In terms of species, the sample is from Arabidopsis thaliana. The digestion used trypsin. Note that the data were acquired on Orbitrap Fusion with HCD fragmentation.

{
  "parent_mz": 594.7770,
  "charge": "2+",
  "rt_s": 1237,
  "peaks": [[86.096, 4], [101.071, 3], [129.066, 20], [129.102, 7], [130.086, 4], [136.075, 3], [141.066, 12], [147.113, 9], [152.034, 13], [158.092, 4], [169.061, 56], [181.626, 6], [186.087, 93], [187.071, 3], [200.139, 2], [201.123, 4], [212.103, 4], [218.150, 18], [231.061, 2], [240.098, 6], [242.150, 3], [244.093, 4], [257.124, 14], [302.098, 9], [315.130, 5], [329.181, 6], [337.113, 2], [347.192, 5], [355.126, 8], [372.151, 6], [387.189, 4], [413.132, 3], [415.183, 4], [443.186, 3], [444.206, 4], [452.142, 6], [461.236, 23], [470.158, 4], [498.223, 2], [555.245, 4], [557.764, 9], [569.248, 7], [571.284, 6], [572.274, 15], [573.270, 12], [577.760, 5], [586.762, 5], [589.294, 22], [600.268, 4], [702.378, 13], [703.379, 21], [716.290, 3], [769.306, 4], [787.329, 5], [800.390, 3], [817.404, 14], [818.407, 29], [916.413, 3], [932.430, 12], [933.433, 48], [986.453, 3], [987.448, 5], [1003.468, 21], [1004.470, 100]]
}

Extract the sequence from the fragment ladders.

The 2+ precursor ion, m/z 594.7770, has neutral mass 1187.539 Da.

y-ion ladder, read starting at the C-terminus, from H2O plus a proton (19.018):
y1 147.113: +128.095 = K
y2 218.150: +71.037 = A
y3 347.192: +129.042 = E
y4 461.236: +114.044 = N
y5 589.294: +128.058 = Q
y6 702.378: +113.084 = L/I
y7 817.404: +115.026 = D
y8 932.430: +115.026 = D
y9 1003.468: +71.038 = A
From the last y ion up to MH+: 185.08 = a gap (could be A + N, or G + Q, in either order)

b ladder, read from the N-terminal end, beginning with a proton (1.007):
b2 186.087: +185.080 = a gap (could be A + N, or G + Q, in either order)
b3 257.124: +71.037 = A
b4 372.151: +115.027 = D
b6 600.268: +228.117 = a gap (could be D + L/I, or E + V, in either order)

So far the sequence reads <185.080>ADDLQNEAK, with masses in place of the unread parts. I and L are not distinguished.

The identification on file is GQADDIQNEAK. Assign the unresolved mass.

GQ accounts for the 185.080 gap (calc. 185.080).
Calculated mass 1187.542 Da; observed 1187.539 Da.

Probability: 0.99
Identified fragments:
imm L/I: 86.096
imm Q: 101.071
y1-H2O: 129.102
y1-NH3: 130.086
y1: 147.113
a2: 158.092
b2-NH3: 169.061
b2: 186.087
int. AD: 187.071
y2-H2O: 200.139
y2-NH3: 201.123
y2: 218.150
int. DD: 231.061
b3-NH3: 240.098
int. IQ: 242.150
int. NE: 244.093
b3: 257.124
int. ADD: 302.098
int. QAD: 315.130
y3-H2O: 329.181
y3: 347.192
b4-NH3: 355.126
b4: 372.151
int. ADDI: 415.183
int. QNEA: 443.186
y4-NH3: 444.206
y4: 461.236
y5-H2O: 571.284
y5: 589.294
b6: 600.268
y6: 702.378
y7: 817.404
y8: 932.430
y9: 1003.468